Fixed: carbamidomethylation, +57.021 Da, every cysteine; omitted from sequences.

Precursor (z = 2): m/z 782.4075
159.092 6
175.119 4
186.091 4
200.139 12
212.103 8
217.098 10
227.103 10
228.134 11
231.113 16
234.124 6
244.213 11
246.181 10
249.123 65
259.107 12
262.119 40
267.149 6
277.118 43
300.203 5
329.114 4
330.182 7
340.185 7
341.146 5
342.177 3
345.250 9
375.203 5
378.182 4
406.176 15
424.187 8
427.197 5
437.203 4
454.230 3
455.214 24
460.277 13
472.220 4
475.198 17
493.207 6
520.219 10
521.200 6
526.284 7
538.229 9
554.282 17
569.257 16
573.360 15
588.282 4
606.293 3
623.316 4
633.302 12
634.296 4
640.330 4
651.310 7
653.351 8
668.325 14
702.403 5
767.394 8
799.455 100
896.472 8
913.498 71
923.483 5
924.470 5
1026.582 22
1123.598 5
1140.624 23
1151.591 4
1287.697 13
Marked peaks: y(2) = 246.181, y(3) = 345.250, y(4) = 460.277, y(5) = 573.360, y(6) = 702.403, y(7) = 799.455, y(8) = 913.498, y(9) = 1026.582, y(10) = 1140.624, y(11) = 1287.697, b(2) = 277.118, b(3) = 424.187, b(4) = 538.229, b(5) = 651.310, y(8)-NH3 = 896.472, y(10)-NH3 = 1123.598, b(2)-H2O = 259.107, b(3)-H2O = 406.176, b(4)-H2O = 520.219, b(4)-NH3 = 521.200, b(5)-H2O = 633.302, a(2) = 249.123, a(5) = 623.316, int NI-CO = 200.139, int NP = 212.103, int PE = 227.103, int NI = 228.134, int FN-CO = 234.124, int FN = 262.119, int PEL = 340.185, int NPE = 341.146, int NIN = 342.177, int FNI = 375.203, int INPE = 454.230, int PELD = 455.214, int PELDV = 554.282, int PELDVV = 653.351
Ranked matches: {"EFFNINPELDVVK": "firm"}
Modified residues: none; Elemental formula: C73H110N16O22; Calculated mass: 1562.7981 Da; Precursor error: +1.5 ppm; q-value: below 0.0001; Protein's organism: Entamoeba histolytica; Order not fixed by the main ion series: E1-F2, V12-K13

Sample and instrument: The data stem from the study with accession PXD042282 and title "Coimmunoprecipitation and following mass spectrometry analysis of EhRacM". The sample was prepared from Entamoeba histolytica HM-1:IMSS. Recorded for this sample: strain: HM-1:IMSS; material: trophozoites; genotype: HA-EhRacM overexpression; treatment: DSP crosslinking; medium: BIS medium; extract: anti-HA co-immunoprecipitation eluate. The digesting enzyme was trypsin. Note that the instrument was Orbitrap Fusion Lumos.